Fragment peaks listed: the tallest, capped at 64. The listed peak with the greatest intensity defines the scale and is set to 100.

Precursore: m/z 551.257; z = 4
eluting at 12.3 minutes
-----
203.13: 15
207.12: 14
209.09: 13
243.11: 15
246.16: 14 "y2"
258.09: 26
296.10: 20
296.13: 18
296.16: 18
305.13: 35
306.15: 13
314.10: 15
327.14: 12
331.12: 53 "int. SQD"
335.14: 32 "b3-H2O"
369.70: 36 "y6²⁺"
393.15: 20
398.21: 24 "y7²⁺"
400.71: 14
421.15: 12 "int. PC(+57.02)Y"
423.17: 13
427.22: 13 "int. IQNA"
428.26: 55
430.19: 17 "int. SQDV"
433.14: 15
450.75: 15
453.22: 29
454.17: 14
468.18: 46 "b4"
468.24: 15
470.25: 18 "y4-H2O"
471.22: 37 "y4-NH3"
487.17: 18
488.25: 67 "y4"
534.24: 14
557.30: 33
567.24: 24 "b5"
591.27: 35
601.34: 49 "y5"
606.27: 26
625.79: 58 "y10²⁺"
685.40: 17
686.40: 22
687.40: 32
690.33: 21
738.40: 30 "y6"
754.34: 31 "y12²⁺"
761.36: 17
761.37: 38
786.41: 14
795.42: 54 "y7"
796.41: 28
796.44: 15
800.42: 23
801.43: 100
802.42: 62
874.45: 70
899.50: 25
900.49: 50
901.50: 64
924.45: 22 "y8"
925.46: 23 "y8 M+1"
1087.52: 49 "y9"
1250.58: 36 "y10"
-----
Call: HSQDVKPC(+57.02)YYEGHIQNAR 0.99
Calculated mass: 2201.0072 Da | Explained intensity: 40% | Cleavages seen: 11 of 17 | From protein: ADAM DEC1 (Adamdec1, Q9R0X2) | Observed mass: 2200.999 Da | Order not shown by the fragments: H1-D4, P7-C8, Q15-N16, A17-R18
Likely also present: SIVDKEGVPR [z=2] - y4 428.26, y5 557.30, y6 685.40, y7 800.42

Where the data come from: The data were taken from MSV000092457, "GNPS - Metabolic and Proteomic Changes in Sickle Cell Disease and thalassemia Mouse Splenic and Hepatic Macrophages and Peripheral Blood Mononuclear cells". Source species: Mus musculus. The sample: material: spleen macrophages; health: beta-thalassemia; genotype: Hbbth3/+ (heterozygous beta1/beta2 globin deletion). Proteins were subjected to digestion with trypsin. Spectra were acquired on timsTOF Pro 2.